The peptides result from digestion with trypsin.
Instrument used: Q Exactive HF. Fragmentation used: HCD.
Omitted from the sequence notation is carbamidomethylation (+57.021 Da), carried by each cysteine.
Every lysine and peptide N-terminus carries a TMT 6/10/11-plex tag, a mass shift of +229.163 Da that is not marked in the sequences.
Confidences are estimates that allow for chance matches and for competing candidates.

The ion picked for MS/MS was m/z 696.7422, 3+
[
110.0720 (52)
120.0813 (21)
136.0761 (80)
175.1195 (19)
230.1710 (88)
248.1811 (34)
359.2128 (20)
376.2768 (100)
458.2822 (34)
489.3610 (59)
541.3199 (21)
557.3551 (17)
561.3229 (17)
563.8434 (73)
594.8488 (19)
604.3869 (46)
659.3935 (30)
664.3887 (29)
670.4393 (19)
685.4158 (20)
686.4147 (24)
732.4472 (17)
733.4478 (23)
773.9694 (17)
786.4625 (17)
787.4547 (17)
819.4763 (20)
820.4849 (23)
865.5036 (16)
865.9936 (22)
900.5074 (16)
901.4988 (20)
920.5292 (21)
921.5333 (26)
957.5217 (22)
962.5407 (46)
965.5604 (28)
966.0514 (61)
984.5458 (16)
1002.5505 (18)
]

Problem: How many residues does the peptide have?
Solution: Number of residues: 14.

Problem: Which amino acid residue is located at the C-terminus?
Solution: The residue is lysine (K).

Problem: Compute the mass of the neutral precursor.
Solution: (m/z − 1.00728) × 3 = 2087.205 Da.

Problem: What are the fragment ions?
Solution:
376.2768 y1 +K
659.3935 y4 +PGE
563.8434 y8 2+
865.5036 y13 2+
359.2128 b1 +E
458.2822 b2 +V
557.3551 b3 +V
670.4393 b4 +L
962.5407 b6 +YE
136.0761 imm. Y
230.1710 tag ion

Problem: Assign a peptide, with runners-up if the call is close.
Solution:
1) EVVLYEIPTRPGEK, high
Probably mixed in: LDINTNTYTSQDLK/3 at m/z 695.38, with y2 489.3610, y3 604.3869, y4 732.4472, b5 786.4625, y5 819.4763, y6 920.5292